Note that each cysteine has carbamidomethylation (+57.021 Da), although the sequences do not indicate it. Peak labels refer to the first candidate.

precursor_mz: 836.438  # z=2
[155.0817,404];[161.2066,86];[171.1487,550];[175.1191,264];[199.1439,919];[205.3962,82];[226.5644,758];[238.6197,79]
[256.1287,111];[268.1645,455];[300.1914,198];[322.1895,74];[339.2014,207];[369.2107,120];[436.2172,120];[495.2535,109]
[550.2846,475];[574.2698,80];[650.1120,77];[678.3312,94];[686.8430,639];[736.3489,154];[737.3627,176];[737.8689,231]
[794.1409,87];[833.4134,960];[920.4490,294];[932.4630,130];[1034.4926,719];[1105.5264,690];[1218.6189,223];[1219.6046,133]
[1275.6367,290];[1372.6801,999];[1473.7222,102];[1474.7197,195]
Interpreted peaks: 175.1191: y1 | 322.1895: y2 | 550.2846: y4 | 736.3489: y5 | 833.4134: y6 | 920.4490: y7 | 1034.4926: y8 | 1105.5264: y9 | 1218.6189: y10 | 1275.6367: y11 | 1372.6801: y12 | 686.8430: y12++ | 1473.7222: y13 | 737.3627: y13++ | 199.1439: b2 | 300.1914: b3 | 678.3312: y12-NH3++ | 171.1487: a2 | 155.0817: internal PG | 256.1287: internal TPG | 268.1645: internal PGL | 339.2014: internal PGLA | 369.2107: internal TPGL | 737.8689: y13++ M+1
Putative IDs:
1. VVTPGLANSPWPMFR	99%
Modifications: none
Chemical formula: C78H118N20O19S
Theoretical neutral mass: 1670.8603 Da
Explained intensity: 83%
From protein: WD40-like repeat protein (Ferpe_0712, H9UBE2)
Location: 130-144
Species: Fervidobacterium pennivorans
Order not shown by the fragments: P12-M13

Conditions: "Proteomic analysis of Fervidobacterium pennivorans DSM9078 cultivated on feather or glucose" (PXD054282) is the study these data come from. Organism of origin: Fervidobacterium pennivorans DSM 9078. Sample details: strain: DSM 9078; genome: CP003260. Peptides were generated by digestion with trypsin. Measured on Orbitrap Exploris 480.